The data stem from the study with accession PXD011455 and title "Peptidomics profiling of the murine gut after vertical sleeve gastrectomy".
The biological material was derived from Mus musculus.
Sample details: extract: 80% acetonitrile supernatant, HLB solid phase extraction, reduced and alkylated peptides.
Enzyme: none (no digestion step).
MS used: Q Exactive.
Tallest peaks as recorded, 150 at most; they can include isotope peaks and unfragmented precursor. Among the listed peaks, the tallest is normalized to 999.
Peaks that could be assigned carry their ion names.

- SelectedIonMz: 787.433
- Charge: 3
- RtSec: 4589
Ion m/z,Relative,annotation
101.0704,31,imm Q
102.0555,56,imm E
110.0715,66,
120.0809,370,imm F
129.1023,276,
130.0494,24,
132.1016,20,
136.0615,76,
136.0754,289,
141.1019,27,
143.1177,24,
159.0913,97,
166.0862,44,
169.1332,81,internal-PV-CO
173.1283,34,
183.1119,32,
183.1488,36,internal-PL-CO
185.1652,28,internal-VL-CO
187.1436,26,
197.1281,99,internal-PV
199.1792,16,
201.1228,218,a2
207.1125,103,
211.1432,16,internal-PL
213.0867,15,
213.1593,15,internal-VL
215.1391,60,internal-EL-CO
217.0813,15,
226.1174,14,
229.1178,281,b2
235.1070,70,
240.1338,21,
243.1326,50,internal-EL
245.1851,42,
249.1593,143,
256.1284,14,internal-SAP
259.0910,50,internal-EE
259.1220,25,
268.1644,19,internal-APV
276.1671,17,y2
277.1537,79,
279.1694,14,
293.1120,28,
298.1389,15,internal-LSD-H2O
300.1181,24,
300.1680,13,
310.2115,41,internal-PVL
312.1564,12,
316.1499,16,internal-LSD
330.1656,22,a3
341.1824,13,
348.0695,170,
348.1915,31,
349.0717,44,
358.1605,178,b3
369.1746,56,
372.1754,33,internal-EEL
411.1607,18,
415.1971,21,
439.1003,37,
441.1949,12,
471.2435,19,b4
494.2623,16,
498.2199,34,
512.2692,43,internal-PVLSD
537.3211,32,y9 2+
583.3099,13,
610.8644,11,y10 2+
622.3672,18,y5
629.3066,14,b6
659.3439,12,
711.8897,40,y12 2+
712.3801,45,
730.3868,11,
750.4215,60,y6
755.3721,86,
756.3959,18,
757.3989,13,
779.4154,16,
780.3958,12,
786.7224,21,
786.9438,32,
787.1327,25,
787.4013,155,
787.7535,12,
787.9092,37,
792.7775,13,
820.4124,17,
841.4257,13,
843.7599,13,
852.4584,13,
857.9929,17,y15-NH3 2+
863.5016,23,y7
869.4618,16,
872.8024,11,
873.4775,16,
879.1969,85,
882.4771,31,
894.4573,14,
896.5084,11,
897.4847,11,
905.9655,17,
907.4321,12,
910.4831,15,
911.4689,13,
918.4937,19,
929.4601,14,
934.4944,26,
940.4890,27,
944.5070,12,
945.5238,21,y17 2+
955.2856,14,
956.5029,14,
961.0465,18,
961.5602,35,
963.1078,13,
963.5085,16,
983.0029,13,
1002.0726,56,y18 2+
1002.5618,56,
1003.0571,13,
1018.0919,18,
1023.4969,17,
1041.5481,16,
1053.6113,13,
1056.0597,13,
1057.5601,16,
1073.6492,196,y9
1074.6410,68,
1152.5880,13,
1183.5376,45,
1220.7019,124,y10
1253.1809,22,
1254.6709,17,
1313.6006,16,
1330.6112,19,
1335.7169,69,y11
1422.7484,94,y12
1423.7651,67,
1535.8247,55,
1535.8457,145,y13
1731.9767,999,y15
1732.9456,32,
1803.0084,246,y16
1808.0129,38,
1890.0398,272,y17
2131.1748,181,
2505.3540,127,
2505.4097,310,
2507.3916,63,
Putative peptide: VEELSAPVLSDFPLLQAFKTR
Estimated probability: 0.99
PTMs: none; Elemental formula: C109H174N26O32; Bonds covered: 14 of 20; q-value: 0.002; Neutral mass: 2359.277 Da; Stretches of unproven order: V1-E2, P7-V8, P13-L14, A17-K19, T20-R21